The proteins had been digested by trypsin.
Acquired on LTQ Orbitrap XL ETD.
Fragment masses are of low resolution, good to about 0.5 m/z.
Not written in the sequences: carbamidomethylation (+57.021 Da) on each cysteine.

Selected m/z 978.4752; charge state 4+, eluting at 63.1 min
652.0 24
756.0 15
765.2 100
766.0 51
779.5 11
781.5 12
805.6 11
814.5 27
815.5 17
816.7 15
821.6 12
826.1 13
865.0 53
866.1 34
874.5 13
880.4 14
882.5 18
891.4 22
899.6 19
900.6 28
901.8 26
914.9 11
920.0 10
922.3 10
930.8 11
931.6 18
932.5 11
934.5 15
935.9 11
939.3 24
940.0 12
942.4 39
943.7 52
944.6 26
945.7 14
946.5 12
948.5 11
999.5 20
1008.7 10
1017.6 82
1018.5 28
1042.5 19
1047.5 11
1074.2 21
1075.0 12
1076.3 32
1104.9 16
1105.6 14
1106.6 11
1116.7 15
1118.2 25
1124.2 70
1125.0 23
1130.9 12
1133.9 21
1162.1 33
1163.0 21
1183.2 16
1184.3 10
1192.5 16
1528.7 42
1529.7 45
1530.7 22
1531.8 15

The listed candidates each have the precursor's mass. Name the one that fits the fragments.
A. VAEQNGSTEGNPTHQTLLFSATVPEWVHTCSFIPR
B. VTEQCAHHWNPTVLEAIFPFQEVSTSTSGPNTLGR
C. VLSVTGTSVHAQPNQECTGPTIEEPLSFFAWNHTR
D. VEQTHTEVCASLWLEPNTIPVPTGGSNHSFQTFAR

Option A: VAEQNGSTEGNPTHQTLLFSATVPEWVHTCSFIPR.

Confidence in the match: very high, 99%
Peaks accounted for: y12++ = 765.2 | y8 or y17++ = 1017.6 | y30+++ = 1124.2 | y14++ = 865.0 | y12 13C = 1529.7 | y12 = 1528.7 | y24+++ = 942.4 | y31+++ = 1162.1 | y28+++ = 1076.3 | y15++ = 900.6 | y13++ = 814.5 | y10++ = 652.0 | y18++ = 1074.2 | y8-H2O or y26+++ = 999.5 | b23++ = 1192.5 | y9 = 1116.7 | y7 = 880.4 | y19++ = 1130.9 | y6 = 779.5